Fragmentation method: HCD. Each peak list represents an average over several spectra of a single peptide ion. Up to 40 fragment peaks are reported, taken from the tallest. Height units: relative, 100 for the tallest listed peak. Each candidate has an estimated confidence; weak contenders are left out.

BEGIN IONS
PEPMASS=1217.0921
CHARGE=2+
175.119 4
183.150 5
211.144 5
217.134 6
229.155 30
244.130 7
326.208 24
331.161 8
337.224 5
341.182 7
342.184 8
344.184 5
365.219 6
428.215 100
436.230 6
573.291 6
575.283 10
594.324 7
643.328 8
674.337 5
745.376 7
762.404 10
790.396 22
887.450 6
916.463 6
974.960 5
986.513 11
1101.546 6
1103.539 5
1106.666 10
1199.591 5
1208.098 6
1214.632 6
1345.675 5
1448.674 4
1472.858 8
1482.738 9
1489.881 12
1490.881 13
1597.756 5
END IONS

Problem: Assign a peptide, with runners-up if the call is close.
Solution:
  INTGVGFFDHMLDQIATHGGFR (confident, 99%)

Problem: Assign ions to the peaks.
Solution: 175.119 = y1, 428.215 = DQIA internal, 436.230 = y4, 573.291 = y5, 674.337 = y6, 745.376 = y7, 974.960 = y17^2+, 986.513 = y9, 1101.546 = y10, 1103.539 = y20^2+, 1208.098 = precursor-H2O^2+, 1214.632 = y11, 1345.675 = y12, 1482.738 = y13, 1597.756 = y14